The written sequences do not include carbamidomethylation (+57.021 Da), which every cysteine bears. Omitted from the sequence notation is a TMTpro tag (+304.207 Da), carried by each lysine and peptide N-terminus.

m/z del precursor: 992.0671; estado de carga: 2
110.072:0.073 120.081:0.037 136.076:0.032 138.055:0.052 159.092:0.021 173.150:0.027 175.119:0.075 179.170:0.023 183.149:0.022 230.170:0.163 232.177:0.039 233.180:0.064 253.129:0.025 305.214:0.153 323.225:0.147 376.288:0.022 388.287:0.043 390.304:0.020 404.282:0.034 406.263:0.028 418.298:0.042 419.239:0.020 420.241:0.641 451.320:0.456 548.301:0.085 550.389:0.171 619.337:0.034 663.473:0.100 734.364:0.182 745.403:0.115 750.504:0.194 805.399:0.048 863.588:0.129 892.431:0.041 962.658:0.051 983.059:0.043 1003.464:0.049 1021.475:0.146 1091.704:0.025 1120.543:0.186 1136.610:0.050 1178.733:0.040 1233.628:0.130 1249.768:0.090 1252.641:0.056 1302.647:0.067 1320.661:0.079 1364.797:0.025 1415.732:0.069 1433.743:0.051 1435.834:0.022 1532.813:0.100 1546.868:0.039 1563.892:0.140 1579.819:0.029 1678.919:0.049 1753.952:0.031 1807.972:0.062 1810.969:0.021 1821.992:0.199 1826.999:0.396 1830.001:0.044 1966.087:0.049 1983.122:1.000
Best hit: N[Deamidated]QADASEVLSLVK, high
Elemental formula: C74[13C]14H149N17[15N]4O29; Theoretical neutral mass: 1982.1181 Da; Backbone bonds with an ion: 12 of 12; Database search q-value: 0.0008; Protein: E1 ubiquitin-activating enzyme (UBA1, A0A9F5IFX0); Neutral mass: 1982.120 Da
Ion assignments: 305.214 (whole tag), 420.241 (b(1)), 451.320 (y(1)), 548.301 (b(2)), 550.389 (y(2)), 619.337 (b(3)), 663.473 (y(3)), 734.364 (b(4)), 750.504 (y(4)), 805.399 (b(5)), 863.588 (y(5)), 892.431 (b(6)), 962.658 (y(6)), 983.059 (prec-H2O^2), 1003.464 (b(7)-H2O), 1021.475 (b(7)), 1091.704 (y(7)), 1120.543 (b(8)), 1178.733 (y(8)), 1233.628 (b(9)), 1249.768 (y(9)), 1302.647 (b(10)-H2O), 1320.661 (b(10)), 1364.797 (y(10)), 1415.732 (b(11)-H2O), 1433.743 (b(11)), 1435.834 (y(11)), 1532.813 (b(12)), 1546.868 (y(12)-NH3), 1563.892 (y(12)), 1983.122 (prec)

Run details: Source organism: Python bivittatus. The sample: material: heart ventricle tissue; mixed: pooled feeding timepoints (TMT multiplex). Proteins were cut into peptides with trypsin. Recorded on Q Exactive HF-X. The peak lists were processed by MaxQuant, which moves fragments of known charge to their 1+ m/z.